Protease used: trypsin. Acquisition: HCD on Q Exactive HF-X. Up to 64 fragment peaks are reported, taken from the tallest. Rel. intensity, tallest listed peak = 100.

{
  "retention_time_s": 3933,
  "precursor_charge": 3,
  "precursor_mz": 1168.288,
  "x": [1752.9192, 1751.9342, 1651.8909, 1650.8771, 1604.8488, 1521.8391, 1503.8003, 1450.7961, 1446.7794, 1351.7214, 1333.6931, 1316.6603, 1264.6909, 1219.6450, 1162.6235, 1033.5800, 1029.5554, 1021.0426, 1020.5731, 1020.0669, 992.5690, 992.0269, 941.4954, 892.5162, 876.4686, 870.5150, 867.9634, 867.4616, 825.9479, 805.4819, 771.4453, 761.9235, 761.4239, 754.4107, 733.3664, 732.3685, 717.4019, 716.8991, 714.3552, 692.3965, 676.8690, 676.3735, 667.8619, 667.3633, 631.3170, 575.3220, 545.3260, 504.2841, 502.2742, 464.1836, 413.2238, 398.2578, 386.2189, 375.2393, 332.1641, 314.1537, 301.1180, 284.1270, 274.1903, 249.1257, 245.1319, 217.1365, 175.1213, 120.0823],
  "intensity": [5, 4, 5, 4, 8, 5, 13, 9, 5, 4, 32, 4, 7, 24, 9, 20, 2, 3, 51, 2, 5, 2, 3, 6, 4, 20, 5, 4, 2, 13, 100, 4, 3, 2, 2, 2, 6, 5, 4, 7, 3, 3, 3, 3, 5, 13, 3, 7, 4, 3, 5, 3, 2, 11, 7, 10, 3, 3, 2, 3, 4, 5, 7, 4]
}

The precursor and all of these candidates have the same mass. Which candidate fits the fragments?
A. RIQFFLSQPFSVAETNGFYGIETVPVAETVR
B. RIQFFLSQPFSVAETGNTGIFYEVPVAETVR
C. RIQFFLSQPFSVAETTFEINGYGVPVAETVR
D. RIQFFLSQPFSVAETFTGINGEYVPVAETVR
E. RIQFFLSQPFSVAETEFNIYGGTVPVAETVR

The answer is D.

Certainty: 99%
Peak labels:
771.45,y7+
1020.57,b8+
1333.69,y12+
1219.65,y11+
1033.58,y9+
870.52,y8+
805.48,b6+
1503.80,y14+
575.32,y5+
375.24,y3+
314.15,int. PFS-H2O
1450.80,b12+
1162.62,y10+
1604.85,y15+
504.28,y4+
1264.69,b10+
692.40,b5+
332.16,int. PFS
175.12,y1+
717.40,b12-H2O++ isotope
892.52,b7+
631.32,int. PFSVAE
716.90,b12-H2O++
217.14,int. PF-CO
1521.84,b13+
1651.89,b14+ isotope
1446.78,y13+
867.96,b15-NH3++
502.27,b8-NH3++
876.47,b15++
120.08,imm. F
761.92,b13++ isotope
1351.72,b11+
245.13,int. PF
1650.88,b14+
1751.93,b15+
867.46,b15-H2O++
1316.66,y12-NH3+
761.42,b13++
398.26,b3+
545.33,b4+
676.87,b11++ isotope
941.50,b16-NH3++
301.12,int. NGE
667.86,b11-NH3++
667.36,b11-H2O++
464.18,int. NGEY
676.37,b11++
249.13,int. TF
825.95,b14++
274.19,y2+